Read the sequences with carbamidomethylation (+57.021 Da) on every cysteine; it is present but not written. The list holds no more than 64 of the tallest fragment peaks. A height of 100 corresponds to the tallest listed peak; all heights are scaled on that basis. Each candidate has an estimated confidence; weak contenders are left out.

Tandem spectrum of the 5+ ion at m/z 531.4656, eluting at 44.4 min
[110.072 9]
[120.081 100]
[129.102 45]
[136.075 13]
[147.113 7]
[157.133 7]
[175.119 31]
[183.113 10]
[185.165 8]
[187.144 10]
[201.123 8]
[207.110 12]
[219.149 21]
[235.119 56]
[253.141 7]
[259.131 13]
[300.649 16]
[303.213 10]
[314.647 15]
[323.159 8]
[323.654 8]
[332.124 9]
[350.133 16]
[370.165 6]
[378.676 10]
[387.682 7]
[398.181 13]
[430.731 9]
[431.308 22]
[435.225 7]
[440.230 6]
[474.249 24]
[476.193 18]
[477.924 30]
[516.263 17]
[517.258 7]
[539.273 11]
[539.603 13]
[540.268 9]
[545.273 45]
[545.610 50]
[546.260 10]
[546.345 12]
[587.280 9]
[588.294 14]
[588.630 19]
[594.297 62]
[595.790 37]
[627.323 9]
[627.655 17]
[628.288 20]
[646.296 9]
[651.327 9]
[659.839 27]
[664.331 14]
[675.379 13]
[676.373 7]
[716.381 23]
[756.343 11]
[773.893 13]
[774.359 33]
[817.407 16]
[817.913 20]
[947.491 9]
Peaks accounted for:
175.119  y1+ +R
303.213  y2+ +K
431.308  y3+ +K
546.345  y4+ +D
675.379  y5+ +E
430.731  y7++ +GQ
947.491  y8+ +S
474.249  y8++
595.790  y10++ +NE
659.839  y11++ +K
440.230  y11+++
716.381  y12++ +L
477.924  y12+++
773.893  y13++ +D
516.263  y13+++
817.407  y14++ +S
545.273  y14+++
594.297  y15+++ +F
627.323  y16+++ +V
235.119  b2+ +PH
398.181  b3+ +Y
646.296  b5+ +FT
323.654  b5++
774.359  b6+ +Q
387.682  b6++
587.280  y10-NH3++
651.327  y11-NH3++
628.288  b5-H2O+
314.647  b5-H2O++
756.343  b6-H2O+
378.676  b6-H2O++
332.124  internal FSD-H2O
350.133  internal FSD
110.072  H immonium
120.081  F immonium
136.075  Y immonium
545.610  y14+++ 13C
627.655  y16+++ 13C
817.913  y14++ 13C
Putative peptide: PHYFTQVFSDLKNESGQEDKKR
P(correct): 99%
Alternative assignments: none close
Mods: none | Elemental formula: C117H177N33O38 | Monoisotopic mass: 2652.2932 Da | Mass error: -0.6 ppm | Share of listed intensity explained: 74% | Cleavages seen: 17 of 21 | Measured neutral mass: 2652.292 Da

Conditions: Source species: Homo sapiens. Fragmentation | HCD.